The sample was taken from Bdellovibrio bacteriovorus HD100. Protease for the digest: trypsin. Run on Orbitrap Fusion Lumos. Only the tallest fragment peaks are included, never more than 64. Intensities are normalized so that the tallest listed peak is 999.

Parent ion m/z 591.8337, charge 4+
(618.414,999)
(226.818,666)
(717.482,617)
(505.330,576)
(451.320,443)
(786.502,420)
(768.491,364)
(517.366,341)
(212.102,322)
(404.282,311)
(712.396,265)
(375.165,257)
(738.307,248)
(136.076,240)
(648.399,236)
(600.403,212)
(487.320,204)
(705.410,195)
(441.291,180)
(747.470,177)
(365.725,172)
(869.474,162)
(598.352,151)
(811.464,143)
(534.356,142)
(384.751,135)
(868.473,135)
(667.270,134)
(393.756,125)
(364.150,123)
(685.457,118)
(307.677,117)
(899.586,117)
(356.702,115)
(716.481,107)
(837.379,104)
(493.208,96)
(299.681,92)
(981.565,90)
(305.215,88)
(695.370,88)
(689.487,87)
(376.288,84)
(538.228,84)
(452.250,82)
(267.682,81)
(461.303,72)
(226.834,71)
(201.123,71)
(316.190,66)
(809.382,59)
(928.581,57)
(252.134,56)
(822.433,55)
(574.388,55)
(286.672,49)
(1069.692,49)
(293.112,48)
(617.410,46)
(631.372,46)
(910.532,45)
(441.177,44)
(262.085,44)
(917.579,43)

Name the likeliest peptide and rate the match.
[TMTpro]-VTLVPNYYEAVVNM[Oxidation]K[TMTpro]
Conf.: firm, 99%

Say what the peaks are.
m/z 136.076: immonium Y
m/z 212.102: internal PN
m/z 262.085: internal NM[Oxidation]
m/z 267.682: y2-CH4SO^2
m/z 293.112: internal YE
m/z 299.681: y2^2
m/z 305.215: tag ion
m/z 356.702: y3^2
m/z 364.150: internal YEA
m/z 375.165: internal PNY
m/z 376.288: a1
m/z 404.282: b1
m/z 441.177: internal NYY
m/z 451.320: y1
m/z 487.320: b2-H2O
m/z 505.330: b2
m/z 534.356: y2-CH4SO
m/z 538.228: internal PNYY
m/z 598.352: y2
m/z 600.403: b3-H2O
m/z 618.414: b3
m/z 648.399: y3-CH4SO
m/z 667.270: internal PNYYE
m/z 689.487: a4
m/z 695.370: y3-NH3
m/z 712.396: y3
m/z 717.482: b4
m/z 738.307: internal PNYYEA
m/z 747.470: y4-CH4SO
m/z 811.464: y4
m/z 910.532: y5
m/z 928.581: b6
m/z 981.565: y6

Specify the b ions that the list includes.
b1, b2, b3, b4 and b6.